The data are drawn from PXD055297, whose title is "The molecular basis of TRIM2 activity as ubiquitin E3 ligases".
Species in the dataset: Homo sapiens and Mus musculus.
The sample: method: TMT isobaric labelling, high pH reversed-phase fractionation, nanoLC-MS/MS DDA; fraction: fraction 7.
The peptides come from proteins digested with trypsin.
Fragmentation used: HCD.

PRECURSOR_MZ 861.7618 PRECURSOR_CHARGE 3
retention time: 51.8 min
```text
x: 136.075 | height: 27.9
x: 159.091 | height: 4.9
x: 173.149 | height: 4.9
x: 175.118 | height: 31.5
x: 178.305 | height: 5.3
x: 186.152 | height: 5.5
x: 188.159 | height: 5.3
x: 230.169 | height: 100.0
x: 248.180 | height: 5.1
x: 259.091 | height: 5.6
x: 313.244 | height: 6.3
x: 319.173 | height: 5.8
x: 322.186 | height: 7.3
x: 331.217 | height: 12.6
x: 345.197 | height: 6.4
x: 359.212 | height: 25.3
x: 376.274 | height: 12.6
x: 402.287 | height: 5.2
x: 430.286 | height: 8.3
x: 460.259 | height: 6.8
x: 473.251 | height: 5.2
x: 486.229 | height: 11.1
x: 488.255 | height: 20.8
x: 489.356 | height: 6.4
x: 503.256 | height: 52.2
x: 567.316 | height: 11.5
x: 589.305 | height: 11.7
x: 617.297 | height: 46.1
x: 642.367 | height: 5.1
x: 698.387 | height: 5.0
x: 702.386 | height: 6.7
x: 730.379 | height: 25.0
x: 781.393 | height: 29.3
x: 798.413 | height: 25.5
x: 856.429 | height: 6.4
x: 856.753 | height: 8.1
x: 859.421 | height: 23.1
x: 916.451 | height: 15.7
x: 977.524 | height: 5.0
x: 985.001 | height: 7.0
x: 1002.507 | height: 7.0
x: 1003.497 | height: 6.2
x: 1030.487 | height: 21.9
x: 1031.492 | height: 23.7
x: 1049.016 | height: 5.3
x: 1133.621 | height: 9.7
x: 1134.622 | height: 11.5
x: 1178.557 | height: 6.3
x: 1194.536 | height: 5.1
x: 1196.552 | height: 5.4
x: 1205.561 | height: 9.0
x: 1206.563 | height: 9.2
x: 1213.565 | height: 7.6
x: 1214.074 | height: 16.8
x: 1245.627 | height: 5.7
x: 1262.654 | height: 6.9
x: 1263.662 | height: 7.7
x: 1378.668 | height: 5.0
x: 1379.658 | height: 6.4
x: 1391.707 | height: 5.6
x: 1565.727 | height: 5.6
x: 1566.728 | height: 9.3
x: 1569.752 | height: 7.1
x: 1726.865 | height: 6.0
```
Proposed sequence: (+229.16)-EEELEGNYQESWK(+229.16)PSGSR
Assignment confidence: 99%
PTMs: a TMT 6/10/11-plex tag on the N-terminus and a TMT 6/10/11-plex tag on K13; Mass error: -0.7 ppm; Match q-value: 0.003; Neutral mass: 2582.264 Da; Stretches of unproven order: Y8-Q9, S11-K13, P14-S15, G16-S17
Peak labels:
Imm-Y 136.075
Imm-W 159.091
y1 175.118
tag ion 230.169
internal EE 259.091
y3 319.173
a1 331.217
b1 359.212
a2 460.259
y5-NH3 486.229
b2 488.255
y5 503.256
y8++ 567.316
a3 589.305
b3 617.297
a4 702.386
b4 730.379
b5 859.421
b6 916.451
b7 1030.487
b7 isotope 1031.492
y8 1133.621
y8 isotope 1134.622
y9-NH3 1245.627
y9 1262.654
y9 isotope 1263.662